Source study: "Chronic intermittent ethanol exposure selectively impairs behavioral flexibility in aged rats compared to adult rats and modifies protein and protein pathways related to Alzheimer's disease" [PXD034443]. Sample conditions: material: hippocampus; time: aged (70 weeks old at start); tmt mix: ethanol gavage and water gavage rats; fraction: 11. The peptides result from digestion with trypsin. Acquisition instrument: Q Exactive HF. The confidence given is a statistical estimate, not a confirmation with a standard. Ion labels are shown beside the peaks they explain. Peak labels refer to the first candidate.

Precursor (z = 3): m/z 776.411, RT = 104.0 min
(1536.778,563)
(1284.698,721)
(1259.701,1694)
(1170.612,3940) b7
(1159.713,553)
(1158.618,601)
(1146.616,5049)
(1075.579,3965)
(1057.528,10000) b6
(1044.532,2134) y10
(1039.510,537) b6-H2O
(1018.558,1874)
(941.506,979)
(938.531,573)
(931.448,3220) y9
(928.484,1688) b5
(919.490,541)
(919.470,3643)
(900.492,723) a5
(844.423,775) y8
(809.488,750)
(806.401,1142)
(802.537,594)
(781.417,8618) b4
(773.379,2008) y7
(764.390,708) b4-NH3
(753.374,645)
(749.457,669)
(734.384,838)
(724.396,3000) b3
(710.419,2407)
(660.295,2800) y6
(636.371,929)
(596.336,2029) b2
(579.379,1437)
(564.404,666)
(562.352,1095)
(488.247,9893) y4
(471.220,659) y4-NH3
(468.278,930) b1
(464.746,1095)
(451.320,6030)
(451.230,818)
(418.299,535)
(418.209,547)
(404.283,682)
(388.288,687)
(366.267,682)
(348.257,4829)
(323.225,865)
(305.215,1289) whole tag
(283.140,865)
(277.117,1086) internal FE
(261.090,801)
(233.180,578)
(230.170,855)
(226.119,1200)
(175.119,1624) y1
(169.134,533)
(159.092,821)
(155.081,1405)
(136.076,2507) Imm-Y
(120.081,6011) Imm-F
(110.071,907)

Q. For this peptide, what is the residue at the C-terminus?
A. Arginine [R].

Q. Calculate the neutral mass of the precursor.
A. Computed: 2326.211 Da. Method: (m/z − 1.00728) × 3.

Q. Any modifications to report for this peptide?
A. Affirmative: a TMTpro tag on the N-terminus.

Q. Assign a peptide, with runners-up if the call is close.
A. [+304.2071]-YQQGFELLLSALGDPSER, probability 99%

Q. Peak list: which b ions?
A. b1, b2, b3, b4, b5, b6 and b7.

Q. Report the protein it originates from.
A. RAB11-binding protein RELCH (Relch, A0A8I5ZRA1), residues 687 to 704.